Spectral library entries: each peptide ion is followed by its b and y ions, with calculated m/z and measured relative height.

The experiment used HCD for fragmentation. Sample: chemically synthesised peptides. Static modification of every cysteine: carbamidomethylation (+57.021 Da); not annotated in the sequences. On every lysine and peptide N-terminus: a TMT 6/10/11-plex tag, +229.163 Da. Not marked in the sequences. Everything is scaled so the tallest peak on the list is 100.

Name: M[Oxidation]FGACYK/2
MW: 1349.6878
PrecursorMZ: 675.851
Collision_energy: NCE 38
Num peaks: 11
376.276 100 y1
377.206 51 b1
524.274 7 b2
539.339 70 y2
581.295 7 b3
652.333 8 b4
699.370 69 y3
770.407 37 y4
812.363 6 b5
827.428 86 y5
974.497 100 y6

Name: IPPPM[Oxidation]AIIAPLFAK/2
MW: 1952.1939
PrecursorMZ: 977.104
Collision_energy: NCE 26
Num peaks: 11
343.254 30 b1
376.276 1 y1
440.307 2 b2
708.928 3 y11²⁺
757.454 5 y12²⁺
804.518 4 y5
805.981 100 y13²⁺
875.555 2 y6
988.639 2 y7
1513.901 1 y12
1610.954 8 y13

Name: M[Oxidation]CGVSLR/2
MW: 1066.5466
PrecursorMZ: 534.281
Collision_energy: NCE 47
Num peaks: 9
175.119 100 y1
288.203 10 y2
375.235 6 y3
377.206 2 b1
474.303 4 y4
531.325 40 y5
594.258 6 b3
691.356 20 y6
693.326 3 b4

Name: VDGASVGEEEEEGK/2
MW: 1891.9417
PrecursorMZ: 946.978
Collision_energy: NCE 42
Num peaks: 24
329.239 37 b1
376.276 21 y1
433.297 49 y2
444.266 100 b2
501.287 28 b3
562.340 19 y3
572.324 29 b4
659.356 33 b5
691.382 12 y4
758.425 7 b6
815.446 8 b7
820.425 7 y5
944.489 8 b8
949.468 5 y6
1073.531 3 b9
1078.510 2 y7
1135.532 8 y8
1202.574 3 b10
1234.600 1 y9
1321.632 2 y10
1331.616 1 b11
1449.691 2 y12
1460.659 1 b12
1564.718 1 y13

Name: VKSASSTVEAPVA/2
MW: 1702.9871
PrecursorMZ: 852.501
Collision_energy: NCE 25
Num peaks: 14
286.176 46 y3
329.239 1 b1
357.213 8 y4
486.256 2 y5
560.342 5 b7²⁺
609.877 10 b8²⁺
674.398 34 b9²⁺
709.916 100 b10²⁺
758.443 9 b11²⁺
807.977 25 b12²⁺
1119.677 1 b7
1218.746 4 b8
1347.788 7 b9
1418.826 16 b10

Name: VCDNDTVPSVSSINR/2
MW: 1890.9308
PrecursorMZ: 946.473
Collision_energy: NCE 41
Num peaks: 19
175.119 61 y1
289.162 4 y2
329.239 66 b1
489.269 28 b2
576.310 14 y5
604.296 62 b3
718.339 17 b4
762.410 6 y7
833.366 100 b5
859.463 82 y8
934.414 58 b6
958.532 18 y9
1033.482 46 b7
1059.579 69 y10
1174.606 8 y11
1217.567 5 b9
1288.649 37 y12
1403.676 6 y13
1563.707 12 y14

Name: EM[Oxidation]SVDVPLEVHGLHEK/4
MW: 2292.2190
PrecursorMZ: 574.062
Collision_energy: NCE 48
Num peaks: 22
321.692 40 y3²⁺
359.213 97 b1
376.276 99 y1
378.234 4 y4²⁺
406.745 20 y5²⁺
475.274 47 y6²⁺
505.318 100 y2
506.248 57 b2
524.809 8 y7²⁺
589.330 5 y8²⁺
593.280 65 b3
642.377 81 y3
645.872 7 y9²⁺
692.349 12 b4
694.398 3 y10²⁺
755.461 20 y4
807.376 61 b5
812.483 57 y5
906.444 3 b6
949.542 17 y6
1048.610 3 y7
1177.653 1 y8

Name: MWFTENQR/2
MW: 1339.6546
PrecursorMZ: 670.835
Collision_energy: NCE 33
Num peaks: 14
175.119 69 y1
303.178 13 y2
361.211 100 b1
417.220 51 y3
546.263 8 y4
547.290 47 b2
647.311 20 y5
694.358 41 b3
794.379 28 y6
795.406 30 b4
924.449 26 b5
980.458 43 y7
1038.492 11 b6
1166.550 10 b7